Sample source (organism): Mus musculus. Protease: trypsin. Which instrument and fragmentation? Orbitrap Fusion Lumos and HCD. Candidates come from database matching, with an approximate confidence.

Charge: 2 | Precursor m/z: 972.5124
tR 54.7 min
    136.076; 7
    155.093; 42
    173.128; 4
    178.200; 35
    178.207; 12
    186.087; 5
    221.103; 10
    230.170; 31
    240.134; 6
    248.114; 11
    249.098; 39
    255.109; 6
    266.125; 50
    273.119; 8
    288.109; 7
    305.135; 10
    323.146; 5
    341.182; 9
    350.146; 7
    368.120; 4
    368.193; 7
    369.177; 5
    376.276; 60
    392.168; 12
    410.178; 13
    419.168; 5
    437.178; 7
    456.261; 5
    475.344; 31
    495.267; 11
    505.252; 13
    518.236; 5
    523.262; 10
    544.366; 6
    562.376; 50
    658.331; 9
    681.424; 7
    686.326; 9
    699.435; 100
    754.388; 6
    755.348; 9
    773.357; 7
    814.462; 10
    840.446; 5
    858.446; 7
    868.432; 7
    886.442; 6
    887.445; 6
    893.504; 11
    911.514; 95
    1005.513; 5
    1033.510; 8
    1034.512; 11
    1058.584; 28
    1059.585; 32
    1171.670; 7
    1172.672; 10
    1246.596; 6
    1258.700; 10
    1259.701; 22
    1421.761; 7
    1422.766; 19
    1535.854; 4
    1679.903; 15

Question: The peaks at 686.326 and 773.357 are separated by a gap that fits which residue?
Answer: Delta = 87.031; match: serine (S) (residue mass 87.032).

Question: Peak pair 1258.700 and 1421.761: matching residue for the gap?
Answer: The residue mass of tyrosine (Y) is 163.063, which matches the gap of 163.061.

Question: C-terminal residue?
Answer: Residue: lysine (K).

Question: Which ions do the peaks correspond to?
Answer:
376.276: y1 +K[+229.1629]
475.344: y2 +V
562.376: y3 +S
699.435: y4 +H
814.462: y5 +D
911.514: y6 +P
1058.584: y7 +F
1171.670: y8 +L
1258.700: y9 +S
1421.761: y10 +Y
266.125: b2 +HQ
323.146: b3 +G
410.178: b4 +S
523.262: b5 +L
686.326: b6 +Y
773.357: b7 +S
886.442: b8 +L
1033.510: b9 +F
544.366: y3-H2O
681.424: y4-H2O
893.504: y6-H2O
248.114: b2-H2O
249.098: b2-NH3
305.135: b3-H2O
392.168: b4-H2O
505.252: b5-H2O
755.348: b7-H2O
868.432: b8-H2O
495.267: a5
658.331: a6
858.446: a8
1005.513: a9
186.087: int. QG
255.109: int. QGS-H2O
273.119: int. QGS
350.146: int. PDH
437.178: int. PDHS
136.076: Imm-Y
230.170: intact tag
887.445: b8 13C
1034.512: b9 13C
1059.585: y7 13C
1172.672: y8 13C

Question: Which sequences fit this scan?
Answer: HQGSLYSLFPDHSVK[+229.1629] (very high)